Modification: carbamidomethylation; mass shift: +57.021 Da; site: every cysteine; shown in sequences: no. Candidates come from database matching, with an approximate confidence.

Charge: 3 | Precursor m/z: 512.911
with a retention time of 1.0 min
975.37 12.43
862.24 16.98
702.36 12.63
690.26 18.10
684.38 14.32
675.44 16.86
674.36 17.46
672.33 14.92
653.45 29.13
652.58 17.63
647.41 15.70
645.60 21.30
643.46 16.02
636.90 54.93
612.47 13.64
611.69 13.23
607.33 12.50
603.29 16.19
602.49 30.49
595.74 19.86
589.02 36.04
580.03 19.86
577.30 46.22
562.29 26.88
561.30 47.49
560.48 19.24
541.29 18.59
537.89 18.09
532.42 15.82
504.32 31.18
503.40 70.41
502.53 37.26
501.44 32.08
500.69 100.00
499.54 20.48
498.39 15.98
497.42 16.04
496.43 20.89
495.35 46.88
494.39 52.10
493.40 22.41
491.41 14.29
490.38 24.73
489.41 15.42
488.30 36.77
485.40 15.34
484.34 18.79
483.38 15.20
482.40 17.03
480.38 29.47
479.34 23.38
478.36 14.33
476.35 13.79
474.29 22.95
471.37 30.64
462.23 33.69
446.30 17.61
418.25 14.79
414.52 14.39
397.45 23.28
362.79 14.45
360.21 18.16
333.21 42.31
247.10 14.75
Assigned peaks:
333.21 y3 +TGR
446.30 y4 +L
503.40 y5 +G
418.25 y8++ +GDC
532.42 y10++ +PM
247.10 b2 +FV
360.21 b3 +I
474.29 b5 +GG
702.36 b7 +PM
653.45 b13++
504.32 y5 iso1
Assignment: FVIGGPMGDCGLTGR 0.99
Modifications: only the fixed ones; Cleavages seen: 8 of 14; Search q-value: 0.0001

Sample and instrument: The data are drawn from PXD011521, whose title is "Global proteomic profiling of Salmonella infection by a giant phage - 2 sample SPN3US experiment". Peptides were produced with trypsin as the protease. Instrument for these spectra: LTQ Orbitrap Velos. Expect fragment mass errors of up to 0.5 m/z.